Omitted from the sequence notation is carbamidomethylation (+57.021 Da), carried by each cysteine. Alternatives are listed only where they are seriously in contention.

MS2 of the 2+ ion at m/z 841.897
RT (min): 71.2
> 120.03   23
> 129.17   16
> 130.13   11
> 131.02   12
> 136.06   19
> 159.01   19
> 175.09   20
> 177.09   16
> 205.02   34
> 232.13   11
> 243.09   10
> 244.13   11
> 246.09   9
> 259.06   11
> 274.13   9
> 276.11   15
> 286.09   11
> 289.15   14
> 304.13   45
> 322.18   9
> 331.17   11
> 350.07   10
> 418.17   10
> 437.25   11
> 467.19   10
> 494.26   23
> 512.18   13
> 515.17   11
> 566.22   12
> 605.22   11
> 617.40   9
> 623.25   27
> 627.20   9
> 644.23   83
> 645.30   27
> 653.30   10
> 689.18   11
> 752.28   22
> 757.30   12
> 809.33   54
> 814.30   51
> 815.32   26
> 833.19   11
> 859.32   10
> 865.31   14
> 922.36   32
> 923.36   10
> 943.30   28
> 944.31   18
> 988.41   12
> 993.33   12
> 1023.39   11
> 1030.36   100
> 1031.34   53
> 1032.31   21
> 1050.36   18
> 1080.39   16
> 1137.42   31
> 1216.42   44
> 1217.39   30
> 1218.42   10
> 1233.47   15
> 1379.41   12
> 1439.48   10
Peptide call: GFVYWSEGLPEEGGR
Match confidence: very strong, 99%
PTMs: none; Calculated mass: 1681.7736 Da; Intensity explained: 57%; Cleavages seen: 12 of 14; From protein: Uncharacterized protein (A0A913XT98); Precursor neutral mass: 1681.779 Da
Fragment annotation: {"imm. F": 120.03, "imm. Y": 136.06, "imm. W": 159.01, "y1": 175.09, "a2": 177.09, "b2": 205.02, "y2": 232.13, "a3": 276.11, "b3-18": 286.09, "y3": 289.15, "b3": 304.13, "y4": 418.17, "b4": 467.19, "y6-17": 627.20, "y6": 644.23, "y6 isotope": 645.30, "b5": 653.30, "y7": 757.30, "y8": 814.30, "y8 isotope": 815.32, "y9": 943.30, "y9 isotope": 944.31, "y10": 1030.36, "y10 isotope": 1031.34, "y11": 1216.42, "y11 isotope": 1217.39, "y12": 1379.41}

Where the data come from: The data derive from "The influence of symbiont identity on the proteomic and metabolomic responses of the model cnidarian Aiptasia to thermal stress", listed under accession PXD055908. Species: Exaiptasia diaphana. Sample conditions: material: host tissue fraction (symbionts removed). Protease: trypsin. Setup: Orbitrap Fusion Lumos, HCD. The fragment scans are low resolution (about ±0.5 m/z).